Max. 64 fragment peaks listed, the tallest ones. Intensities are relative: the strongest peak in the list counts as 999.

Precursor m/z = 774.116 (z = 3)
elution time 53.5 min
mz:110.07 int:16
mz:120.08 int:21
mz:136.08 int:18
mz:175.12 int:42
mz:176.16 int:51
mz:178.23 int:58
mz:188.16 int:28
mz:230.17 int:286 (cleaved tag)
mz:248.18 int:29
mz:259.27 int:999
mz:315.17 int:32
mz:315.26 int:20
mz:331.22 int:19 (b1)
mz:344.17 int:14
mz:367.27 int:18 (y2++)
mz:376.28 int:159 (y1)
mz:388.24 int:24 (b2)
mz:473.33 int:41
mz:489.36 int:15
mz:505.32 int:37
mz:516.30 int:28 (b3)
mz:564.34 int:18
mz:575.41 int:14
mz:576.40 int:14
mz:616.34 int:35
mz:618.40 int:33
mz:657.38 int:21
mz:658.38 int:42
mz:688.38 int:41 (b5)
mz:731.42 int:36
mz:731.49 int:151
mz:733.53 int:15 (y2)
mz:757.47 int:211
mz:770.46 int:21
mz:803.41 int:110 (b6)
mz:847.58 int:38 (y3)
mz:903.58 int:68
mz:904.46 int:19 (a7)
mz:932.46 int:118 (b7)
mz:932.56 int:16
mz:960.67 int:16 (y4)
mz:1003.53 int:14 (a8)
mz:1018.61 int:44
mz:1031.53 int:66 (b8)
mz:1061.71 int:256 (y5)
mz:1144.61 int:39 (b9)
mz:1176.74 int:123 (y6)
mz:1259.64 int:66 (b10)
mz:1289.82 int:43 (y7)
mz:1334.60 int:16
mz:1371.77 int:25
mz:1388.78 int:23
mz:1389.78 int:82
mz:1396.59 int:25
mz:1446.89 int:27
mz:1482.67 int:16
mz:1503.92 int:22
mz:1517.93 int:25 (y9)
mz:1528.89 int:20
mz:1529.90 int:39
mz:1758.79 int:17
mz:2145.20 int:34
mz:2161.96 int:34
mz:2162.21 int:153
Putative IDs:
* [+229.1629]-TGQTADEVLN[+0.9840]TLNK[+229.1629]K[+229.1629] | 0.99
Modifications: a TMT 6/10/11-plex tag on the N-terminus, deamidation on N10, a TMT 6/10/11-plex tag on K14 and a TMT 6/10/11-plex tag on K15; Calculated monoisotopic mass: 2319.3254 Da; Share of listed intensity explained: 36%; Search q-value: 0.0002; Organism: Bacillus subtilis; Measured neutral mass: 2319.326 Da; Residues the ladder does not order: T4-A5

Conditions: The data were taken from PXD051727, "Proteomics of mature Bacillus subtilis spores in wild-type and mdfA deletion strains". The sample under study is from Bacillus subtilis PY79. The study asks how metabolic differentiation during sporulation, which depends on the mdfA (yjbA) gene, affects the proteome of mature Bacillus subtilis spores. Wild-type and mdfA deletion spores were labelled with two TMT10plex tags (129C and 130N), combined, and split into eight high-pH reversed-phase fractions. Sample conditions: strain: PY79; material: mature spores; extract: high pH reversed-phase peptide fraction; fraction: 3. The protein sample was treated with trypsin for digestion. Instrument | Orbitrap Fusion.